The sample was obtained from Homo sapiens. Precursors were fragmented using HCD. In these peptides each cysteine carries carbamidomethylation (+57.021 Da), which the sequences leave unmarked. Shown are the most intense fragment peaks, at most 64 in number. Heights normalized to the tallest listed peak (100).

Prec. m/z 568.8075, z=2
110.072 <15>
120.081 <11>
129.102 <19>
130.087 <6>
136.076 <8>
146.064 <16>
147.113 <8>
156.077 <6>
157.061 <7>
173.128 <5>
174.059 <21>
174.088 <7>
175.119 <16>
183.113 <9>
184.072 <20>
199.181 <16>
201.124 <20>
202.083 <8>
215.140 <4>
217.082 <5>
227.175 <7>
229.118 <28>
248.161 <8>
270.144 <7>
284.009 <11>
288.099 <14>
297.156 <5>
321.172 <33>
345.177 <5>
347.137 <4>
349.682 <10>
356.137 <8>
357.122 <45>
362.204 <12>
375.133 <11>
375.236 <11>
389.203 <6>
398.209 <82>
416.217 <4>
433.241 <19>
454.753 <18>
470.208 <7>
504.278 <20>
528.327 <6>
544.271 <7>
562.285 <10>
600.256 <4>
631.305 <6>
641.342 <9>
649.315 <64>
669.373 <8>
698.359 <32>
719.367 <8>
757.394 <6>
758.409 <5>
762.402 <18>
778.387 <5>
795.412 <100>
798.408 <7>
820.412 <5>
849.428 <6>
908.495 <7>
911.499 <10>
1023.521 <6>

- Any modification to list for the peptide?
  No.

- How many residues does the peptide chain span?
  Residue count: 10.

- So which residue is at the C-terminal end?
  Arginine, R.

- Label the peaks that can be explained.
  175.119 = y1, 375.236 = y3, 504.278 = y4, 641.342 = y5, 321.172 = y5++, 698.359 = y6, 349.682 = y6++, 795.412 = y7, 398.209 = y7++, 908.495 = y8, 454.753 = y8++, 1023.521 = y9, 229.118 = b2, 778.387 = y7-NH3, 389.203 = y7-H2O++, 201.124 = a2, 217.082 = internal ES, 110.072 = imm H

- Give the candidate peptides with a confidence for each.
  IDLPGHESLR
How sure: 99%

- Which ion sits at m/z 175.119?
  The peak at m/z 175.119 is assigned to y1, which represents the last residue (R), charge 1+.

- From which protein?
  Signal recognition particle receptor subunit beta (SRPRB, Q9Y5M8), residues 116 to 125.